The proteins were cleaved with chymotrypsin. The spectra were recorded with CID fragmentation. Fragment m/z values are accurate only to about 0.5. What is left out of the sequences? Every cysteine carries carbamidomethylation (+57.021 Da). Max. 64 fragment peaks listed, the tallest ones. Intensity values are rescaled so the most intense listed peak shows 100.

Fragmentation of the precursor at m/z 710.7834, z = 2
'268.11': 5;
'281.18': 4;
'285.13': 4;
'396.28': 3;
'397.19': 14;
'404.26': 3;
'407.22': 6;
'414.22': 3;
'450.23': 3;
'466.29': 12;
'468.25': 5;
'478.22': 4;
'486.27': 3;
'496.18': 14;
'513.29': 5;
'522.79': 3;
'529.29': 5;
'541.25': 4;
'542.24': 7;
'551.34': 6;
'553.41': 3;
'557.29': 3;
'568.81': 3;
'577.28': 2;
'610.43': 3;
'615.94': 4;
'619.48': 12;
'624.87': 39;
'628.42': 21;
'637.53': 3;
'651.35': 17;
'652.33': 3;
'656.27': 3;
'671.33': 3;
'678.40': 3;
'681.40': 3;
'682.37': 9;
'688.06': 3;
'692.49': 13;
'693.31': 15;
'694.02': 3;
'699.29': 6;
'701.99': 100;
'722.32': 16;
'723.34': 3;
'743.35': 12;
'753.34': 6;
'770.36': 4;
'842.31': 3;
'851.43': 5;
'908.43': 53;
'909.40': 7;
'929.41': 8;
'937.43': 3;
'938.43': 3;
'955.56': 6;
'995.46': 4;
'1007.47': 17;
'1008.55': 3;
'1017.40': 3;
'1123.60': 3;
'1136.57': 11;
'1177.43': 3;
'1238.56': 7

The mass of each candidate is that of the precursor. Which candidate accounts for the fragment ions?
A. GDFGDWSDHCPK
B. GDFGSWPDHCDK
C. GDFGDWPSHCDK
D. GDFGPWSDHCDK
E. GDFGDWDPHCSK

A (GDFGDWSDHCPK).

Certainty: near certain, 99%
Peak assignments: 404.26 is y3, 541.25 is y4, 624.87 is y10(2+), 656.27 is y5, 678.40 is b6, 682.37 is y11(2+), 701.99 is precursor-H2O(2+), 743.35 is y6, 929.41 is y7, 1017.40 is b9, 1177.43 is b10